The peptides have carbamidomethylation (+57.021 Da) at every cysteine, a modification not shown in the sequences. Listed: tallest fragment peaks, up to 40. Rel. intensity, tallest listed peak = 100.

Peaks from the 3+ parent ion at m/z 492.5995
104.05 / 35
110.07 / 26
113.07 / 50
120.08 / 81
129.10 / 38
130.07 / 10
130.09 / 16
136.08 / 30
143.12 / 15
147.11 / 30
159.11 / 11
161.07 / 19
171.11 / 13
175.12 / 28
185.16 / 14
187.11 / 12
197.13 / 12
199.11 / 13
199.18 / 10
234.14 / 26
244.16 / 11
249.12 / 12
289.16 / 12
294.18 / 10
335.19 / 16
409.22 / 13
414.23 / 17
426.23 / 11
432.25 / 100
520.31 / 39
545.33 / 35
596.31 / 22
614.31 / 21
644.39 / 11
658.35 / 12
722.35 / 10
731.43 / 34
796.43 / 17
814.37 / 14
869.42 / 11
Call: TPLSQSMSVLPTSK 0.99
Mods: none
Cleavages seen: 9 of 13
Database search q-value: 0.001
Protein match: Rab11 family-interacting protein 1 (Rab11fip1, Q9D620)
Location: 231-244
Protein's organism: Mus musculus
Neutral mass: 1474.777 Da
Ions assigned: 104.05 = Imm-M, 129.10 = y1-H2O, 130.09 = y1-NH3, 147.11 = y1, 159.11 = SV-CO internal, 171.11 = a2, 187.11 = SV internal, 199.11 = b2, 234.14 = y2, 294.18 = b3-H2O, 335.19 = y3, 414.23 = y4-H2O, 426.23 = PLSQ internal, 432.25 = y4, 545.33 = y5, 596.31 = b6-H2O, 614.31 = b6, 644.39 = y6, 731.43 = y7, 814.37 = b8-H2O

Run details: The material is from Mus musculus. enzyme=trypsin. MS/MS acquired on Q Exactive Plus.